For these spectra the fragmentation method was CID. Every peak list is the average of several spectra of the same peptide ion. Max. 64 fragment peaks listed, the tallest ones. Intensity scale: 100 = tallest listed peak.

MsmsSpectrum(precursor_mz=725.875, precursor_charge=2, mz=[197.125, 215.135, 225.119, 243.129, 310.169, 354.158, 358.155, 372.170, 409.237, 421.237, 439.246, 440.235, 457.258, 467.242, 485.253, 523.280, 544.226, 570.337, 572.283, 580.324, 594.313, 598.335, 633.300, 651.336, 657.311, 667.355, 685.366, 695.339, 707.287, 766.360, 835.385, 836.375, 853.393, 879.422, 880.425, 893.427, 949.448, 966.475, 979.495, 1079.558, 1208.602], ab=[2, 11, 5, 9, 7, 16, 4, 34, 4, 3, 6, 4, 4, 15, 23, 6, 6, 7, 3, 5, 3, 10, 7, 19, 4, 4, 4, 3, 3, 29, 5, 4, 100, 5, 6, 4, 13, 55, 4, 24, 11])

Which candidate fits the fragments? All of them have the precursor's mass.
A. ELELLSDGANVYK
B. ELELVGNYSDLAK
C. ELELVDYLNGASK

Option: A; peptide: ELELLSDGANVYK. The b and y ions that match come to 15 for A, 6 for B and 6 for C.

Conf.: 99%
Fragment ions: 310.169: y2; 409.237: y3; 523.280: y4; 594.313: y5; 651.336: y6; 766.360: y7; 853.393: y8; 966.475: y9; 1079.558: y10; 1208.602: y11; 243.129: b2; 372.170: b3; 485.253: b4; 598.335: b5; 685.366: b6; 835.385: y8-H2O; 949.448: y9-NH3; 225.119: b2-H2O; 354.158: b3-H2O; 467.242: b4-H2O; 580.324: b5-H2O; 667.355: b6-H2O; 215.135: a2; 457.258: a4; 570.337: a5; 836.375: y8-H2O+i